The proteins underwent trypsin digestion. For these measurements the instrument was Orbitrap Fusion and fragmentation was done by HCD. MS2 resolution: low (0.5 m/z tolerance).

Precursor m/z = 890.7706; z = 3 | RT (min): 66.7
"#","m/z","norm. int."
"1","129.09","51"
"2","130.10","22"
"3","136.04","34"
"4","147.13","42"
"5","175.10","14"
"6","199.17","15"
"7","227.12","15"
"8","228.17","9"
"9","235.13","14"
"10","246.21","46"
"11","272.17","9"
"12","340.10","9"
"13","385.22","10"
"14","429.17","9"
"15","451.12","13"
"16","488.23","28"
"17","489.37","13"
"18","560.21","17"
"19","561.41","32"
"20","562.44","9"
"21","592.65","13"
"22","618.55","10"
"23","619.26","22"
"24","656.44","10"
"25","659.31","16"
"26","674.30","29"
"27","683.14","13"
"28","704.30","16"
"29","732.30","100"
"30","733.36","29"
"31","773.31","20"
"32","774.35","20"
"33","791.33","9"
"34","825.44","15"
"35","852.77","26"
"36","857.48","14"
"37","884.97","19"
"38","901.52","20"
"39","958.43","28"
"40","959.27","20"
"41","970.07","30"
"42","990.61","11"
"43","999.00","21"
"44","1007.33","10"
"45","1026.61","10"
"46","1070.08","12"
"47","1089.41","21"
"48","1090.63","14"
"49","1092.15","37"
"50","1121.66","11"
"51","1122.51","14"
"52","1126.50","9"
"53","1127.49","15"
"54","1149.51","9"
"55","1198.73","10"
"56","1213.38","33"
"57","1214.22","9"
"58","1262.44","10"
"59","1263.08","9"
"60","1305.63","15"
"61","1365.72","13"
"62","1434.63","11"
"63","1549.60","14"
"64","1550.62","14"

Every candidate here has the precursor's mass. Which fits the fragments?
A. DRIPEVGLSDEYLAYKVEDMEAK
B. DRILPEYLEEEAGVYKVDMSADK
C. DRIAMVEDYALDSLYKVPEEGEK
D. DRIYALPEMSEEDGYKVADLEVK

Select D (DRIYALPEMSEEDGYKVADLEVK). Counting the matched b and y ions gives 6 for A, 5 for B, 5 for C and 29 for D.

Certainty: 0.99
Fragment annotation: {"y1-H2O": 129.09, "immonium Y": 136.04, "y1": 147.13, "y2": 246.21, "b2": 272.17, "b3": 385.22, "y4": 488.23, "y10^2": 561.41, "b5": 619.26, "y6": 674.30, "y12^2": 683.14, "a6": 704.30, "b6": 732.30, "b6 iso1": 733.36, "y7": 773.31, "y14^2": 791.33, "precursor-H2O^3": 884.97, "y8": 901.52, "b8": 958.43, "b8 iso1": 959.27, "y17^2": 970.07, "b17^2": 999.00, "y18^2": 1026.61, "b9": 1089.41, "b19^2": 1092.15, "y10": 1121.66, "b21^2": 1213.38, "b22^2": 1262.44, "b11": 1305.63, "y12": 1365.72, "b12": 1434.63, "b13": 1549.60, "b13 iso1": 1550.62}